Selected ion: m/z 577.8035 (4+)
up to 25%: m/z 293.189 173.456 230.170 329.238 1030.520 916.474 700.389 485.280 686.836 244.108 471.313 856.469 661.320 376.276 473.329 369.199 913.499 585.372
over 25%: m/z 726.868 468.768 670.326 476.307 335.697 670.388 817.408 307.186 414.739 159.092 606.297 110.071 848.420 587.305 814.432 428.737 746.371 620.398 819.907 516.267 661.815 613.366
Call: (tmt)-VFHGWLQC(cam)DC(cam)RPFK(tmt) (99%)
Chemical formula: C100[13C]8H160N26[15N]2O24S2
Calculated monoisotopic mass: 2307.1811 Da
Precursor error: +1.7 ppm
Intensity explained: 71%
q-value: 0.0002
From protein: Dynein axonemal heavy chain 17 (DNAH17, Q9UFH2)
Protein positions: 1057-1070
Taxon: Homo sapiens
Order not fixed by the main ion series: C8-D9, C10-R11, P12-F13
Fragment annotation: y1 376.276, y3 620.398, y5^2 468.768, y7^2 606.297, y8^2 670.326, y9^2 726.868, y10^2 819.907, y11^2 848.420, b1 329.238, b2 476.307, b3 613.366, b3^2 307.186, b4 670.388, b4^2 335.697, b5 856.469, b5^2 428.737, b6^2 485.280, b9^2 686.836, y8-H2O^2 661.320, y8-NH3^2 661.815, a3 585.372, int GW 244.108, immonium H 110.071, immonium W 159.092, cleaved tag 230.170

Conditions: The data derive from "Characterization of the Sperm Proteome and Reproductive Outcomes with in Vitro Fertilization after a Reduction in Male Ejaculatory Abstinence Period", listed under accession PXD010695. The specimen is from Homo sapiens. Experimental condition: material: sperm from semen; clinical group: normal. Proteins were proteolysed with trypsin. Instrument used: Orbitrap Fusion. Fragmentation used: HCD.